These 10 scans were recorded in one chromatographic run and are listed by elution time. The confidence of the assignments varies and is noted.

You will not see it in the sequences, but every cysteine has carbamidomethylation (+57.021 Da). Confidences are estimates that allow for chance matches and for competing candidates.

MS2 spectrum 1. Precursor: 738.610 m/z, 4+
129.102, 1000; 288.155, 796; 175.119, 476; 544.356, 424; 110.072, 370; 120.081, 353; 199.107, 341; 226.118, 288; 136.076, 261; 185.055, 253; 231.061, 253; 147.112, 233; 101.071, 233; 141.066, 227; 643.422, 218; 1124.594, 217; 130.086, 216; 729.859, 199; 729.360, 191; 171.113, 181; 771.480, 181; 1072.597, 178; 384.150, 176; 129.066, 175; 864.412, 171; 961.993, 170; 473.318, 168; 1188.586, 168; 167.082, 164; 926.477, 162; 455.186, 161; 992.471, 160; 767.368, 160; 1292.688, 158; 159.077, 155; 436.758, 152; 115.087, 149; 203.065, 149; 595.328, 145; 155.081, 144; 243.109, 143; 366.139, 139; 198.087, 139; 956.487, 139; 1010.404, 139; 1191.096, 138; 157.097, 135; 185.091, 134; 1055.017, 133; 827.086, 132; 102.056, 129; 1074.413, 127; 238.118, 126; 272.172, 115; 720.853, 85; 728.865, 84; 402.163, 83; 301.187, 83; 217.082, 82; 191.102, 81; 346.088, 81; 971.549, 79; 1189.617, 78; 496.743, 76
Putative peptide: AGGTDAPSANGEAGGESTKGYTAEQVAAVKR selected as M+1
Assignment confidence: 85%
Backbone bonds with an ion: 14 of 30 | Order not shown by the fragments: A1-G2, G3-D5, A6-P7, S8-N10, G11-E12, G14-K19, G20-Y21, A23-E24, A28-K30
Annotation:
- a2, 101.07
- imm. E, 102.06
- b2, 129.07
- imm. Y, 136.08
- y1, 175.12
- int ANG, 243.11
- b5-H2O, 384.15
- b5, 402.16
- b6-H2O, 455.19
- y4, 473.32
- y5, 544.36
- y6, 643.42
- y7, 771.48
- y18++, 926.48
- y19++, 961.99
- y9, 971.55
- b12-H2O, 1010.40
- y21++, 1055.02
- y10, 1072.60
- y24++, 1191.10
- y12, 1292.69

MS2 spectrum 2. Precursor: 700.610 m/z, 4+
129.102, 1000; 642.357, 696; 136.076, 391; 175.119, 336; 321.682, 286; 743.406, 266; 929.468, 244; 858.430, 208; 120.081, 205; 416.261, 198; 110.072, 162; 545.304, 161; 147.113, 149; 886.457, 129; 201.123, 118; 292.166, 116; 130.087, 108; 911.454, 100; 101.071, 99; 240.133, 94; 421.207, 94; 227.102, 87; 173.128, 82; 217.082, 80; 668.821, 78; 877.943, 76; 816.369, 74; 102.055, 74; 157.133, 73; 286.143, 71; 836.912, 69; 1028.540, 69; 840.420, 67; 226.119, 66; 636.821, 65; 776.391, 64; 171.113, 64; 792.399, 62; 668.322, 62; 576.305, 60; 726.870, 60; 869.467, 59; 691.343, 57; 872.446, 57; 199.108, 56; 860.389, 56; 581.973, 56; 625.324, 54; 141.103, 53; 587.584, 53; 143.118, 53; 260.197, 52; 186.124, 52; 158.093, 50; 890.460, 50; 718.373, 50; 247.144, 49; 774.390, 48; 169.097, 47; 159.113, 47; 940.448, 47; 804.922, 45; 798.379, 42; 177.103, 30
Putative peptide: YKEEFEKNKGKGFSVVADTPELQR
Assignment confidence: 90%
Backbone bonds with an ion: 11 of 23 | Order not shown by the fragments: Y1-K2, E4-S14, L22-Q23
Annotation:
- imm. Q, 101.07
- imm. E, 102.06
- imm. F, 120.08
- imm. Y, 136.08
- int VA-CO, 143.12
- y1-NH3, 158.09
- int VA, 171.11
- y1, 175.12
- int KG, 186.12
- int TP, 199.11
- int DT, 217.08
- int PE, 227.10
- b2, 292.17
- y5++, 321.68
- y3, 416.26
- b3, 421.21
- y4, 545.30
- y5-NH3, 625.32
- y5, 642.36
- y6, 743.41
- b14++, 836.91
- y7-H2O, 840.42
- y7, 858.43
- b15-NH3++, 877.94
- b15++, 886.46
- y8-H2O, 911.45
- y8, 929.47
- y9, 1028.54

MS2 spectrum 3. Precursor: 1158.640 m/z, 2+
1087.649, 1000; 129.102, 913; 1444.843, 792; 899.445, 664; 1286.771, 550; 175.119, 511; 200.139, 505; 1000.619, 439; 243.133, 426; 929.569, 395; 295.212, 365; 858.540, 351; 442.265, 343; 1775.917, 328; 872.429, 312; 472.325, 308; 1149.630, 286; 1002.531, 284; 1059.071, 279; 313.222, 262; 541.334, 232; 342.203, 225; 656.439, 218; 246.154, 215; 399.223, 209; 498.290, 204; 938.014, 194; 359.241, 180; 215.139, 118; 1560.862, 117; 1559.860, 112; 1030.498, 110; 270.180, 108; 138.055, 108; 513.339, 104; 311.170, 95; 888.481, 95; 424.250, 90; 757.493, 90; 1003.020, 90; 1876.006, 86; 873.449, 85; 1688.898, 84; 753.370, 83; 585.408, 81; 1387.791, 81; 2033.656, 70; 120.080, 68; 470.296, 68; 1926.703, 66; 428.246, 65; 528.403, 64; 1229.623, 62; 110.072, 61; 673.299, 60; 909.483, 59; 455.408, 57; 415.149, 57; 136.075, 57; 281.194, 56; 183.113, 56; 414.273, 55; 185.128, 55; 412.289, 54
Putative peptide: AKIEVSEDGTKASAATTAILIAR
Assignment confidence: 99%
Backbone bonds with an ion: 19 of 22 | Order not shown by the fragments: A1-K2, G9-T10, K11-A12
Annotation:
- y1, 175.12
- b2-NH3, 183.11
- int AI, 185.13
- b2, 200.14
- int IE-CO, 215.14
- int IE, 243.13
- y2, 246.15
- b3-H2O, 295.21
- b3, 313.22
- int IEV, 342.20
- y3, 359.24
- b4-H2O, 424.25
- b4, 442.27
- int KIEV, 470.30
- y4, 472.33
- a5, 513.34
- b5, 541.33
- y5, 585.41
- y6, 656.44
- y7, 757.49
- y8, 858.54
- b8, 872.43
- y18++, 888.48
- y9, 929.57
- y19++, 938.01
- y10, 1000.62
- y20++, 1002.53
- b10, 1030.50
- y21++, 1059.07
- y11, 1087.65
- parent-H2O++, 1149.63
- b12, 1229.62
- y13, 1286.77
- y15, 1444.84
- y16, 1559.86
- y16 13C, 1560.86
- y17, 1688.90
- y18, 1775.92

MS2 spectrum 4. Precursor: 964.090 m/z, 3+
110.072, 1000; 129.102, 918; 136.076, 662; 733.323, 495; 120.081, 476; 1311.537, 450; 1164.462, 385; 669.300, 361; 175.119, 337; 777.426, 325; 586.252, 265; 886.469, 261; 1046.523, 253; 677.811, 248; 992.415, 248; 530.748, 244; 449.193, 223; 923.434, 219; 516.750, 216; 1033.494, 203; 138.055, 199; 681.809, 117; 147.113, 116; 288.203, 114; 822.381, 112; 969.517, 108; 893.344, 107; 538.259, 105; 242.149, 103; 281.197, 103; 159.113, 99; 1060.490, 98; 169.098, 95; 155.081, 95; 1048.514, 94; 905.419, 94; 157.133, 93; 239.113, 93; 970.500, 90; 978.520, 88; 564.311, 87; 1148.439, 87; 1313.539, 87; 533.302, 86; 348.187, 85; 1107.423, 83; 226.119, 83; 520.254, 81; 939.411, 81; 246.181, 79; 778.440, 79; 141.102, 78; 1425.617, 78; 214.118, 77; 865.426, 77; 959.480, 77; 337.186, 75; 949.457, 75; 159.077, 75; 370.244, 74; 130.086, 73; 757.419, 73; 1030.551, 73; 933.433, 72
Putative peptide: KGLAYCETHYNQLFGDVCFHCNR selected as M+1
Assignment confidence: 45%
Other candidates: KGLAYCETHYNQ(deam)LFGDVCFHCNR (35%); KGLAYCETHYN(deam)QLFGDVCFHCNR (10%)
Annotation under the best match:
- imm. H, 110.07
- imm. F, 120.08
- imm. Y, 136.08
- b3-H2O++, 141.10
- b2-NH3, 169.10
- y1, 175.12
- int TH, 239.11
- int QL, 242.15
- b3-H2O, 281.20
- b4, 370.24
- y3, 449.19
- b9++, 530.75
- b5, 533.30
- y4, 586.25
- b11++, 669.30
- y5, 733.32
- b7, 822.38
- y6, 893.34
- b8-H2O, 905.42
- b8, 923.43
- y7, 992.42
- b9, 1060.49
- y9, 1164.46
- y10, 1311.54

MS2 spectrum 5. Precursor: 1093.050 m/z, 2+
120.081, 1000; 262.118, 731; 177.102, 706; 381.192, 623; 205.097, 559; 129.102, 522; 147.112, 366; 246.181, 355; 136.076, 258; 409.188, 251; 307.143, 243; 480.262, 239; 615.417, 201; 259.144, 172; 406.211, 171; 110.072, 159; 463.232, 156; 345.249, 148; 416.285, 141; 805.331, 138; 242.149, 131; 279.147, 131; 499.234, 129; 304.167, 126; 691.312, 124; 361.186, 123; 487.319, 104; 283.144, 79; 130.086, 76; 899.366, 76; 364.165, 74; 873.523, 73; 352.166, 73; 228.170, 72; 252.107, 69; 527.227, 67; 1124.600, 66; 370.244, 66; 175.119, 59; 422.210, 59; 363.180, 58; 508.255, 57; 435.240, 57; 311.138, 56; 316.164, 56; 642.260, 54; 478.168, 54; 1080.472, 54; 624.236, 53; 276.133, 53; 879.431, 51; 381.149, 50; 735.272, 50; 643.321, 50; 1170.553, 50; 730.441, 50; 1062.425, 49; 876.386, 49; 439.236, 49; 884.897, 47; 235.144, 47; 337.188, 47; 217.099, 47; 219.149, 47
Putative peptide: GFGFVYFQNHDAADKAAVVK selected as M+1
Assignment confidence: 90%
Backbone bonds with an ion: 12 of 19 | Order not shown by the fragments: G1-F2, Y6-N9, H10-A13
Annotation:
- imm. H, 110.07
- imm. F, 120.08
- y1-H2O, 129.10
- y1-NH3, 130.09
- imm. Y, 136.08
- y1, 147.11
- a2, 177.10
- b2, 205.10
- y2-H2O, 228.17
- int AAV, 242.15
- y2, 246.18
- int NH, 252.11
- b3, 262.12
- int FQ, 276.13
- int YF-CO, 283.14
- int GFV, 304.17
- int YF, 311.14
- y3, 345.25
- int FGF, 352.17
- int KAAV, 370.24
- a4, 381.19
- b4, 409.19
- y4, 416.29
- a5, 480.26
- y5, 487.32
- b5, 508.26
- y6, 615.42
- y7, 730.44
- b16-NH3++, 876.39
- b16++, 884.90
- y11, 1124.60

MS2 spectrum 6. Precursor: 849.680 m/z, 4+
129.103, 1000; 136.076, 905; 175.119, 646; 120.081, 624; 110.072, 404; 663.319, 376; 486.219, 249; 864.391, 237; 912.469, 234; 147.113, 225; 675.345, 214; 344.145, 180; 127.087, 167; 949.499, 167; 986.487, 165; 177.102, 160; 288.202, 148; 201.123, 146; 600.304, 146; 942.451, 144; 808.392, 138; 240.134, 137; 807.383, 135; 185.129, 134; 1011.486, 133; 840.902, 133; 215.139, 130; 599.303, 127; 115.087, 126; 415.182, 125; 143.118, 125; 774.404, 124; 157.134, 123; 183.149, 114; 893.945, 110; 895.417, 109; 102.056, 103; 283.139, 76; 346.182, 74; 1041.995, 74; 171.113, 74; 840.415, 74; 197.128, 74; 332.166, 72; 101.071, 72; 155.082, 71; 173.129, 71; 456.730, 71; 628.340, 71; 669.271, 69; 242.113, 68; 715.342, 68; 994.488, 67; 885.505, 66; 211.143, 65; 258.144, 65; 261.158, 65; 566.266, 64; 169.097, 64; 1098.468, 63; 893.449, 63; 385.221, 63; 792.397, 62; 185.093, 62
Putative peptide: KQQNVDQAVATLQGEGLSVTGTVCHVGKAEDR
Assignment confidence: 90%
Backbone bonds with an ion: 9 of 31 | Order not shown by the fragments: K1-Q3, N4-A8, V9-Q13, G14-E15, G16-L17, S18-V19, T20-H25, G27-D31
Annotation:
- imm. Q, 101.07
- imm. E, 102.06
- imm. H, 110.07
- b2-H2O++, 120.08
- y1, 175.12
- b2-NH3, 240.13
- int GLS, 258.14
- b3, 385.22
- b8++, 456.73
- y5-H2O, 600.30
- y6, 675.35
- y13++, 715.34
- y7, 774.40
- y15++, 808.39
- y17++, 893.45
- y17++ 13C, 893.95
- b8-NH3, 895.42
- b8, 912.47
- y19++, 986.49
- b9-NH3, 994.49
- y20-NH3++, 1042.00

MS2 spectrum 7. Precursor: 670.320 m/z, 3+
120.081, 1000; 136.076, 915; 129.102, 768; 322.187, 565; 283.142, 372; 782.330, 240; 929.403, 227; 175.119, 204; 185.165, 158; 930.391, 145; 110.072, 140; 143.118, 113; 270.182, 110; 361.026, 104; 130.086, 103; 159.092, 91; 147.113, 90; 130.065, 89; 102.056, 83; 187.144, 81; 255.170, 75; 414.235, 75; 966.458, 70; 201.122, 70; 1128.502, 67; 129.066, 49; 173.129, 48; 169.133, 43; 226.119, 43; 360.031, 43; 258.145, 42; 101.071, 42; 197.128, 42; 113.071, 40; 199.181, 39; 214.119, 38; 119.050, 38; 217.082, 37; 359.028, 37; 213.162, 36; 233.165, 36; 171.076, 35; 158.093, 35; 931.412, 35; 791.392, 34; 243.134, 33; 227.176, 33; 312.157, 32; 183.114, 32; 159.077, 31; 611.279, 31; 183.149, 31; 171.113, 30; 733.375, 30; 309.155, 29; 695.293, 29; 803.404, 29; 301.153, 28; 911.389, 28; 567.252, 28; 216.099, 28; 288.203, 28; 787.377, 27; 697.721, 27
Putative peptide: YFGDKIQNIFSEEDFR selected as M+1
Assignment confidence: 90%
Backbone bonds with an ion: 7 of 15 | Order not shown by the fragments: Y1-K5, I6-N8, E12-D14
Annotation:
- imm. Q, 101.07
- imm. E, 102.06
- imm. F, 120.08
- imm. Y, 136.08
- y1-NH3, 158.09
- y1, 175.12
- int SE, 217.08
- a2, 283.14
- int GDK, 301.15
- y2, 322.19
- int GDKI, 414.24
- b5, 611.28
- y5, 695.29
- y6, 782.33
- y7-H2O, 911.39
- y7, 929.40
- b8, 966.46

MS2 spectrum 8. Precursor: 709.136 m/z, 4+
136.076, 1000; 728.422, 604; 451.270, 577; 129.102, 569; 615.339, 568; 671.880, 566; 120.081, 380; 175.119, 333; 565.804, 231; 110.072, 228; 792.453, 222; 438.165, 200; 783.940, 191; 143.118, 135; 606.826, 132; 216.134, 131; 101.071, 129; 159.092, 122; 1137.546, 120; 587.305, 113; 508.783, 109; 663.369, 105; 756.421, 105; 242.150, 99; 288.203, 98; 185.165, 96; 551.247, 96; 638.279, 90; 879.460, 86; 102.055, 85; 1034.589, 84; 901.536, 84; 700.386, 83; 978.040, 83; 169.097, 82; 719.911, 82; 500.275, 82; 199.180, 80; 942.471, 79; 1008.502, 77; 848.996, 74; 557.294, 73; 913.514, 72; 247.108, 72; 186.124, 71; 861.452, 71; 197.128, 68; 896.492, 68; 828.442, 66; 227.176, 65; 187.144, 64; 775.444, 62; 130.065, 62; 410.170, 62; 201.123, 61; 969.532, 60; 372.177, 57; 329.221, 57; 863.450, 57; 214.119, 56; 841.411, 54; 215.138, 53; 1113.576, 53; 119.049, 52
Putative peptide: (pyro)-QYYLSKIEELQLIVNDKSQNLRR
Assignment confidence: 99%
Backbone bonds with an ion: 14 of 22 | Order not shown by the fragments: Q1-Y3, K6-I7, K17-R22
Annotation:
- imm. Q, 101.07
- imm. E, 102.06
- imm. Y, 136.08
- y1, 175.12
- int VN-CO, 186.12
- int LI-CO, 199.18
- int LS, 201.12
- int VN, 214.12
- int SK, 216.13
- int LI, 227.18
- int LQ, 242.15
- a2, 247.11
- int LSK, 329.22
- int IEE, 372.18
- a3, 410.17
- b3, 438.17
- y7++, 451.27
- y8-NH3++, 500.28
- y8++, 508.78
- b4, 551.25
- y9-NH3++, 557.29
- y9++, 565.80
- y10-NH3++, 606.83
- y10++, 615.34
- b5, 638.28
- y11-NH3++, 663.37
- y11++, 671.88
- y12-NH3++, 719.91
- y12++, 728.42
- y13-NH3++, 783.94
- y13++, 792.45
- y14++, 849.00
- b7-H2O, 861.45
- b7, 879.46
- y7, 901.54
- y15++, 913.51
- y16++, 978.04
- b8, 1008.50
- y9-NH3, 1113.58
- b9, 1137.55

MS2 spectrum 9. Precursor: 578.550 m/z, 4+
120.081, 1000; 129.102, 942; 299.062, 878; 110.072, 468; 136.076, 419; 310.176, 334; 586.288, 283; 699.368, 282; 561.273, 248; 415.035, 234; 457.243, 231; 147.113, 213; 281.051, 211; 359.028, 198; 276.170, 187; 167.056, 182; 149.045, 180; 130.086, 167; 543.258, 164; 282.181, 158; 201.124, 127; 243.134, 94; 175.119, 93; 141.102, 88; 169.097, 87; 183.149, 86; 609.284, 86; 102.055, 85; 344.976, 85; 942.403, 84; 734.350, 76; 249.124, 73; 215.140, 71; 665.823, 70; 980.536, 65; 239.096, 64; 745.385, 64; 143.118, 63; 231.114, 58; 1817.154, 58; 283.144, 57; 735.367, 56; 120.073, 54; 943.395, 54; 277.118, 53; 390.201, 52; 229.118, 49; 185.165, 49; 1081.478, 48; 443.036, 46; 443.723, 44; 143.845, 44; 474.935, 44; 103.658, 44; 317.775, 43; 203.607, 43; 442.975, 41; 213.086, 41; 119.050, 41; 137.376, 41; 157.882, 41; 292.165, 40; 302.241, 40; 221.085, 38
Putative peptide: FKIGDQEFDHLPALLEFYK selected as M+1
Assignment confidence: 90%
Backbone bonds with an ion: 8 of 18 | Order not shown by the fragments: F1-K2, I3-H10, P12-L14
Annotation:
- imm. E, 102.06
- imm. H, 110.07
- imm. F, 120.08
- y1-H2O, 129.10
- y1-NH3, 130.09
- imm. Y, 136.08
- y1, 147.11
- b2, 276.17
- int LPA, 282.18
- y2-H2O, 292.17
- y2, 310.18
- int LEF, 390.20
- y3, 457.24
- y4, 586.29
- b10++, 609.28
- b11++, 665.82
- y5, 699.37
- y8, 980.54

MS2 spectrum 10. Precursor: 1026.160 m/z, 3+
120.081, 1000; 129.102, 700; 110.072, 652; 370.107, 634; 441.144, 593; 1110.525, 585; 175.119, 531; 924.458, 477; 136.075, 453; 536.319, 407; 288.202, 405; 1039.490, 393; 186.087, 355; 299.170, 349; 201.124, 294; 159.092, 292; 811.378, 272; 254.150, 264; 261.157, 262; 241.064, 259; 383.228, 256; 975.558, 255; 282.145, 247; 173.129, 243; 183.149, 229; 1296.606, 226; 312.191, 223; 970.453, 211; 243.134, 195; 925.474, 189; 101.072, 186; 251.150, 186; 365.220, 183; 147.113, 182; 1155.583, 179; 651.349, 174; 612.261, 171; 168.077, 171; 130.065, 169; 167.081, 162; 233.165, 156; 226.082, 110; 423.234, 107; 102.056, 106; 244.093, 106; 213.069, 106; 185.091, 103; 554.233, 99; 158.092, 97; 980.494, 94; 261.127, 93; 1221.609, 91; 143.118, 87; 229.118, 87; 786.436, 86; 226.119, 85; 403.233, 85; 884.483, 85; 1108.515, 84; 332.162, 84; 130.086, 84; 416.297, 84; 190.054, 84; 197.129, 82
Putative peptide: QGIENSPYVHLLDANQWADICDIFTR selected as M+1
Assignment confidence: 80%
Annotation:
- a1, 101.07
- imm. E, 102.06
- imm. H, 110.07
- imm. F, 120.08
- imm. Y, 136.08
- a2, 158.09
- imm. W, 159.09
- int SP-H2O, 167.08
- b2-H2O, 168.08
- y1, 175.12
- int SP, 185.09
- b2, 186.09
- int LD-CO, 201.12
- int EN-H2O, 226.08
- int LD, 229.12
- int IE, 243.13
- int EN, 244.09
- int HL, 251.15
- b3-NH3, 282.15
- b3, 299.17
- y3, 423.23
- y4, 536.32
- b6-NH3, 612.26
- y5, 651.35
- y6, 811.38
- y7, 924.46
- y8, 1039.49
- b10-NH3, 1108.52
- y9, 1110.53
- y10, 1296.61

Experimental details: The sample under study is from Homo sapiens. Sample details: material: fibroblast cells; treatment: interleukin 1-beta; extract: nuclear protein fraction; method: data-dependent LC-MS/MS, Q Exactive, label-free. Digestion protease: trypsin. Fragmented by HCD.